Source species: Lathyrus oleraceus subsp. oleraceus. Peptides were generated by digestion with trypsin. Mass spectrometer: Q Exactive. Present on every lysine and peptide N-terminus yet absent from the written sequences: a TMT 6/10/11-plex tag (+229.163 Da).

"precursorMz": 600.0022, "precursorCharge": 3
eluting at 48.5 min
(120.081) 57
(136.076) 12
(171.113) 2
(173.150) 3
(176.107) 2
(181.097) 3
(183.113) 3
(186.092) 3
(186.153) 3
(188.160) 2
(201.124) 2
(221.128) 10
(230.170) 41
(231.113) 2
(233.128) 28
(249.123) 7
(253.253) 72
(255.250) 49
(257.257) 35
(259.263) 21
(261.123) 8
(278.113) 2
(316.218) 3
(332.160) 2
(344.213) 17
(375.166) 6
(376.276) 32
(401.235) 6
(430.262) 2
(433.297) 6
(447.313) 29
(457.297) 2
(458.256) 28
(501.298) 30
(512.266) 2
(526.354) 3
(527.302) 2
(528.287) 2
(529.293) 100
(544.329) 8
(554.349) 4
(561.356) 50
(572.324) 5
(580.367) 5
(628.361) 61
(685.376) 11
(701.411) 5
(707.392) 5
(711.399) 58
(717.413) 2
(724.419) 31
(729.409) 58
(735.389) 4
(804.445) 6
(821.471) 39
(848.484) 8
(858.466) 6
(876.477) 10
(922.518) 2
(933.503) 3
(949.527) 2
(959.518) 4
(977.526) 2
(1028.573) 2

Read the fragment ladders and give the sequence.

The precursor m/z of 600.0022 at charge 3+ translates to a neutral mass of 1796.985 Da.

From a start of water plus a proton (19.018), the y ions read from the C-terminal end:
y1 376.276: +357.258 = K(+229.16)
y2 447.313: +71.037 = A
y3 561.356: +114.043 = N
y4 724.419: +163.063 = Y
y5 821.471: +97.052 = P
y6 922.518: +101.047 = T
The gap from the last y ion to the whole peptide (MH+) is 875.47, which corresponds to an unread stretch

The b ladder begins at 1.007 (a proton) and is read from the N-terminus:
b1 344.213: +343.206 = N with the terminal +229.16
b2 401.235: +57.022 = G
b3 458.256: +57.021 = G
b4 529.293: +71.037 = A
b5 628.361: +99.068 = V
b6 729.409: +101.048 = T
b7 876.477: +147.068 = F
b8 977.526: +101.049 = T

The peptide in the match is NGGAVTFTPYNAK, at 1796.983 Da by calculation.

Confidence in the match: confident, 99%
Labelled peaks: {"120.08": "imm. F", "136.08": "imm. Y", "171.11": "AV internal", "183.11": "VT-H2O internal", "201.12": "VT internal", "221.13": "TF-CO internal", "230.17": "intact tag", "231.11": "TF-H2O internal", "233.13": "PY-CO internal", "249.12": "TF internal", "261.12": "PY internal", "278.11": "YN internal", "316.22": "a1", "344.21": "b1", "375.17": "PYN internal", "376.28": "y1", "401.24": "b2", "430.26": "a3", "447.31": "y2", "458.26": "b3", "501.30": "a4", "512.27": "b4-NH3", "529.29": "b4", "544.33": "y3-NH3", "561.36": "y3", "628.36": "b5", "701.41": "a6", "707.39": "y4-NH3", "711.40": "b6-H2O", "724.42": "y4", "729.41": "b6", "804.45": "y5-NH3", "821.47": "y5", "848.48": "a7", "858.47": "b7-H2O", "876.48": "b7", "922.52": "y6", "949.53": "a8", "959.52": "b8-H2O", "977.53": "b8"}